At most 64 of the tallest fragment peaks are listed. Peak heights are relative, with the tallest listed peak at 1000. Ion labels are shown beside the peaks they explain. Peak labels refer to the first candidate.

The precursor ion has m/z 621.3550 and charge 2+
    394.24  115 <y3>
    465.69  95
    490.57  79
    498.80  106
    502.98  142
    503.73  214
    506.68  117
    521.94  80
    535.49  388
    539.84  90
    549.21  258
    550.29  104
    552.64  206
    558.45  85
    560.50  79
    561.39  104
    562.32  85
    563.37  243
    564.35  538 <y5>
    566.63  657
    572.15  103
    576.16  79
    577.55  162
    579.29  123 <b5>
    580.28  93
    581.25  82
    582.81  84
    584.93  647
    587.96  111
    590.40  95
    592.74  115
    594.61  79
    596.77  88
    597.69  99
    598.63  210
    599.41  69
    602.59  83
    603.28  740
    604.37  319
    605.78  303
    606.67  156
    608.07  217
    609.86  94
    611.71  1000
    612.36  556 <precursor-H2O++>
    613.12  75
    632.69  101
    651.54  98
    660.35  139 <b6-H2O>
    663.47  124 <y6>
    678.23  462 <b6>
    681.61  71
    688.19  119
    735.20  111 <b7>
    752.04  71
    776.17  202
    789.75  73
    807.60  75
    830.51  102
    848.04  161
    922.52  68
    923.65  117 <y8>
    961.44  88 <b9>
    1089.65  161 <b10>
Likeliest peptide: GC(cam)TFLVGLIQK(+6) (99%)
Mods: carbamidomethylation on C2 and a heavy SILAC label on K11
Chemical formula: C50[13C]6H94N14O15S
Monoisotopic mass: 1240.6945 Da
Error: +0.8 ppm
Explained intensity: 21%
Cleavages seen: 7 of 10
Precursor neutral mass: 1240.695 Da

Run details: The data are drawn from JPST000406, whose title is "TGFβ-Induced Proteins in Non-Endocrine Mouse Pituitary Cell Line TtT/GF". The biological material was derived from Mus musculus. Experimental condition: strain: TtT/GF; material: cultured cells; silac mix: vehicle (light) and TGFβ (heavy); fraction: fraction 24. For digestion, trypsin was used. The measurements were made on LTQ Orbitrap. Low-resolution MS/MS; allow 0.5 m/z on fragment masses.